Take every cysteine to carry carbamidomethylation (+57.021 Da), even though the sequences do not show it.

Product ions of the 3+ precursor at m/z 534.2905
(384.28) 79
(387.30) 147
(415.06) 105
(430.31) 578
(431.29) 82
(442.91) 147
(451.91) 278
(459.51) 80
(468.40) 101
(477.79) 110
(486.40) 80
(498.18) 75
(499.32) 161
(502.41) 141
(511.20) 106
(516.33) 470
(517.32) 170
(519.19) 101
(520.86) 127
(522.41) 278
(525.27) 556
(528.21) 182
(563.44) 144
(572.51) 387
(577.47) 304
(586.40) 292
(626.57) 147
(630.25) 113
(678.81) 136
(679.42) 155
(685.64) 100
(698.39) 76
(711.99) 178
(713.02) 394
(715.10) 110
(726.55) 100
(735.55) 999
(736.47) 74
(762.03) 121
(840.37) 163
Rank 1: GDAVREIDDSIGKIL
Confidence: very high
Formula: C68H117N19O25
Protein's organism: Homo sapiens
Precursor neutral mass: 1599.850 Da
Stretches of unproven order: G1-D2, A3-R5, E6-D9, S10-I11, G12-K13
Fragment matches: 430.31 y4, 431.29 y4 isotope, 486.40 b9++, 499.32 b5, 525.27 y5-H2O, 577.47 b11-H2O++, 586.40 b11++, 630.25 y6 or y11++, 678.81 b13++, 715.10 y13++, 726.55 b14-H2O++, 735.55 b14++

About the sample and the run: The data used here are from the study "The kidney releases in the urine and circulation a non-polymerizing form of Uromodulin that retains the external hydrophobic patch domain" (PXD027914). Material from Homo sapiens was analysed. Conditions of this sample: method: Orbitrap Fusion Lumos, chymotrypsin digest, CID. Proteins were subjected to digestion with chymotrypsin. Fragmentation: CID. Low-resolution MS/MS; allow 0.5 m/z on fragment masses.